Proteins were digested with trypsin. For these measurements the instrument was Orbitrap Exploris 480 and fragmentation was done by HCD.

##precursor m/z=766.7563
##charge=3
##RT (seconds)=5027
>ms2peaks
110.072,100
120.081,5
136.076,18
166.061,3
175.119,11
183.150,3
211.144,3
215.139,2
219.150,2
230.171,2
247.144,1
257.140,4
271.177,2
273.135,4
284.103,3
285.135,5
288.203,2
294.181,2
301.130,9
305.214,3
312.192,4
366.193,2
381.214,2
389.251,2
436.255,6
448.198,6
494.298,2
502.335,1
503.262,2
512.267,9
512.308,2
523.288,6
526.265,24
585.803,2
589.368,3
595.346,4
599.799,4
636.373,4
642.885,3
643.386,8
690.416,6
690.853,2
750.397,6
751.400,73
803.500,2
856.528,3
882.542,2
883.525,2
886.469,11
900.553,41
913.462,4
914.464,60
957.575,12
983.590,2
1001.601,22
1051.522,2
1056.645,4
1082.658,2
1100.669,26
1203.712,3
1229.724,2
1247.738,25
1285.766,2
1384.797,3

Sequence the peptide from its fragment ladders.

Precursor m/z 766.7563 at 3+ works out to 2297.247 Da neutral mass.

The y-ion series, read from the C-terminus, with a start of 19.018 (water plus a proton):
y1 175.119: +156.101 = R
y2 288.203: +113.084 = L/I
y3 389.251: +101.048 = T
y4 502.335: +113.084 = L/I
y5 589.368: +87.033 = S
y6 690.416: +101.048 = T
y7 803.500: +113.084 = L/I
y8 900.553: +97.053 = P
y9 1001.601: +101.048 = T
y10 1100.669: +99.068 = V
y11 1247.738: +147.069 = F
y12 1384.797: +137.059 = H
What is left from the last y ion to MH+: 913.46 = a gap that this step does not resolve

b series, read from the N-terminus, beginning at a proton (1.007):
b1 436.255: +435.248 = M with the terminal +304.21
b2 523.288: +87.033 = S
b3 636.373: +113.085 = L/I
b4 751.400: +115.027 = D
b5 914.464: +163.064 = Y
b6 1051.522: +137.058 = H

The peptide assignment is (tmtpro)-MSLDYHFVTPLTSLTIR, for which the calculated mass is 2297.241 Da. These steps cannot tell L from I.

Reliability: near certain
Fragment assignments:
- 110.072: immonium H
- 751.400: b4
- 914.464: b5
- 900.553: y8
- 1100.669: y10
- 1247.738: y11
- 526.265: b6 2+
- 1001.601: y9
- 136.076: immonium Y
- 886.469: a5
- 175.119: y1
- 301.130: internal YH
- 448.198: internal YHF
- 523.288: b2
- 436.255: b1
- 690.416: y6
- 120.081: immonium F
- 285.135: internal HF
- 636.373: b3
- 599.799: b7 2+
- 273.135: internal YH-CO
- 257.140: internal HF-CO
- 312.192: internal TPL
- 1384.797: y12
- 183.150: internal PL-CO
- 305.214: whole tag
- 589.368: y5
- 211.144: internal PL
- 803.500: y7
- 883.525: y8-NH3
- 294.181: internal TPL-H2O
- 288.203: y2
- 1082.658: y10-H2O
- 219.150: internal FV-CO
- 1051.522: b6
- 389.251: y3
- 690.853: b9-H2O 2+
- 1229.724: y11-H2O
- 512.308: internal PLTSL
- 983.590: y9-H2O
- 271.177: y2-NH3
- 215.139: internal LT
- 882.542: y8-H2O
- 247.144: internal FV
- 502.335: y4